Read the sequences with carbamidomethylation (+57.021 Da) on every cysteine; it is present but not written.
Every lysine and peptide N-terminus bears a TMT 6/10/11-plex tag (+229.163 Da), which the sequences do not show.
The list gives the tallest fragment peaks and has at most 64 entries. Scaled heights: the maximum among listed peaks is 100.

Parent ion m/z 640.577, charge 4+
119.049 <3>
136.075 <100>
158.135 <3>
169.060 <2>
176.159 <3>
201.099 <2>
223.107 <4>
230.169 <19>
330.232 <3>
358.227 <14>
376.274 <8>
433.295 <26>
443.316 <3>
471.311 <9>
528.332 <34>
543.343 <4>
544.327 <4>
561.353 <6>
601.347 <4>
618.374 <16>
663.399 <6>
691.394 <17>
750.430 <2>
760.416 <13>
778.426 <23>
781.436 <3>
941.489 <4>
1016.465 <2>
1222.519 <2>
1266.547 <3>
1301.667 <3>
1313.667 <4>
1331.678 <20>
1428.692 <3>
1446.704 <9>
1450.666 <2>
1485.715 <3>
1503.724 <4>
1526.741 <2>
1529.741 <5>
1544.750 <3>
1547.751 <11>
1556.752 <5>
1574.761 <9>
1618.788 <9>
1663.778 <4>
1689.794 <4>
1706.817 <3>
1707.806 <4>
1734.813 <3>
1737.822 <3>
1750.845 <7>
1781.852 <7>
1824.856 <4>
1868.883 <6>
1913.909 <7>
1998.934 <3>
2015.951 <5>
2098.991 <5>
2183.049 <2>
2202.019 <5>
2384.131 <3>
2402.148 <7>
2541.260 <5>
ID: QLGYSYATDALLSGAYGQGK with a calcium ion in place of two protons (+37.947 Da); the site is not settled, probable, 90%
Source protein: SRCR domain-containing protein (NEMVEDRAFT_v1g124706, A7SND8); Location: 38-57; Species: Nematostella vectensis; Observed mass: 2558.279 Da
Peak identities: y1 at 376.274; y2 at 433.295; y3 at 561.353; y4 at 618.374; y5 at 781.436; y12 at 1446.704; y13 at 1547.751; y14 at 1618.788; y15 at 1781.852; y16 at 1868.883; b1 at 358.227; b2 at 471.311; b3 at 528.332; b4 at 691.394; b5 at 778.426; b6 at 941.489; b9 at 1266.547; b11 at 1450.666; b14 at 1707.806; b17 at 1998.934; y3-H2O at 543.343; y3-NH3 at 544.327; y4-NH3 at 601.347; y12-H2O at 1428.692; y13-H2O at 1529.741; b5-H2O at 760.416; b14-H2O at 1689.794; a1 at 330.232; a2 at 443.316; a4 at 663.399; a5 at 750.430; immonium Y at 136.075; tag ion at 230.169

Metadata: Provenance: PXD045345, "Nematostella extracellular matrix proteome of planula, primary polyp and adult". Sample organism: Nematostella vectensis. Recorded for this sample: material: decellularized mesoglea (extracellular matrix). Digestion protease: trypsin. Source instrument: Q Exactive.